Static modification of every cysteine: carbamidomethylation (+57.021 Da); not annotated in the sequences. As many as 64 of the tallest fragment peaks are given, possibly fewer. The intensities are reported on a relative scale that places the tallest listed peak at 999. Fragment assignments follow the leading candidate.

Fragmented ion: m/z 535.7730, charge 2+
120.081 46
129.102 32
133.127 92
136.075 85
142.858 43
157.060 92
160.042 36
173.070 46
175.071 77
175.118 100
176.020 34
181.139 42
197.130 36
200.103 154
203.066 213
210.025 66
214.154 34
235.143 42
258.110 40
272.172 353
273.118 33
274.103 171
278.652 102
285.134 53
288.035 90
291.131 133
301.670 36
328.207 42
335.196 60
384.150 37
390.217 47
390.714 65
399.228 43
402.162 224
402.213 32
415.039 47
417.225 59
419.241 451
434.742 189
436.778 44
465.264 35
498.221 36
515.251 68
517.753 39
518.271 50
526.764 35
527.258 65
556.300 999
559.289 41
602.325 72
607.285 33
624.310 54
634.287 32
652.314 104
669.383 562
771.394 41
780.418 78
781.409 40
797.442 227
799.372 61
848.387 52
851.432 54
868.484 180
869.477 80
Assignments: immonium F (120.08); a2 (175.07); y1 (175.12); internal-AQ (200.10); b2 (203.07); y2 (272.17); b3 (274.10); y4(2+) (278.65); internal-HF (285.13); y5(2+) (335.20); b4-18 (384.15); y6-17(2+) (390.71); y6(2+) (399.23); b4 (402.16); y3-17 (402.21); y3 (419.24); y7(2+) (434.74); b5-17 (498.22); b5 (515.25); prec-18(2+) (526.76); prec-17(2+) (527.26); y4 (556.30); y5 (669.38); y6-17 (780.42); y6 (797.44); b7 (799.37); y7 (868.48)
Match: SDAQIHFPR
Estimated probability: 0.99
PTMs: none | Chemical formula: C47H71N15O14 | Calculated monoisotopic mass: 1069.5305 Da | Precursor error: +0.9 ppm | Share of listed intensity explained: 70% | Backbone bonds with an ion: 7 of 8 | Neutral mass: 1069.531 Da

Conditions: Proteins were digested with trypsin. Note that the data were acquired on Orbitrap Fusion with HCD fragmentation.